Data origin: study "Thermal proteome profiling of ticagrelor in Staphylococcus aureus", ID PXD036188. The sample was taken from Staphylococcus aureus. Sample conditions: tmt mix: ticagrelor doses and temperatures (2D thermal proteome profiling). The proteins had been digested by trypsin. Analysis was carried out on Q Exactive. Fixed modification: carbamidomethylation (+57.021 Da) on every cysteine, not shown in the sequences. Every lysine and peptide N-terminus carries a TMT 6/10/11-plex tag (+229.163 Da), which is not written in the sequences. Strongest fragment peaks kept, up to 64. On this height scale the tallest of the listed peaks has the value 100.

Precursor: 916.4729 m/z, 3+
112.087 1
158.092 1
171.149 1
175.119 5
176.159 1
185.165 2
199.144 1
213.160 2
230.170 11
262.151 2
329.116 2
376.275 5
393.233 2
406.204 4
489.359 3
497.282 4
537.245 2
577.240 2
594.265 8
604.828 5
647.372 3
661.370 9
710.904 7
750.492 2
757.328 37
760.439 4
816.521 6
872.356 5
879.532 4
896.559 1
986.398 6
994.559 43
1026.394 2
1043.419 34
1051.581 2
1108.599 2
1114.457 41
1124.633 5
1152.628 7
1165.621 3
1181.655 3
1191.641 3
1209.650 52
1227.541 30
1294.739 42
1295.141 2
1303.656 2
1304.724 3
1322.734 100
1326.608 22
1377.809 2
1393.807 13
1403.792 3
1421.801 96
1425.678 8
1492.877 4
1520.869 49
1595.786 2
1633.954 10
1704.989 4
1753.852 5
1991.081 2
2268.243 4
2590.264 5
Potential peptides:
#1 YKEDGTGLVVLAGNDYGMGSSR [99%]
Mods: only the fixed ones | Molecular formula: C113[13C]8H193N29[15N]2O39S | Monoisotopic mass: 2746.4002 Da | Precursor error: -1.2 ppm | Explained intensity: 91% | Bonds covered: 20 of 21 | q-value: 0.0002 | Source protein: Aconitate hydratase A (acnA, P63433) | Residues: 766-787 | Taxon: Staphylococcus aureus | Observed mass: 2746.397 Da
Annotation:
112.087: imm. R-NH3
158.092: y1-NH3
171.149: int VV-CO
175.119: y1
185.165: int LV-CO
199.144: int VV
213.160: int LV
230.170: tag ion
262.151: y2
393.233: b1
406.204: y4
537.245: y5
577.240: y6-NH3
594.265: y6
750.492: b2
757.328: y7
872.356: y8
879.532: b3
986.398: y9
994.559: b4
1026.394: y10-NH3
1043.419: y10
1051.581: b5
1114.457: y11
1124.633: a6
1152.628: b6
1181.655: a7
1191.641: b7-H2O
1209.650: b7
1227.541: y12
1294.739: a8
1304.724: b8-H2O
1322.734: b8
1326.608: y13
1393.807: a9
1403.792: b9-H2O
1421.801: b9
1425.678: y14
1492.877: a10
1520.869: b10
1595.786: y16
1633.954: b11
1704.989: b12
1753.852: y18
1991.081: b15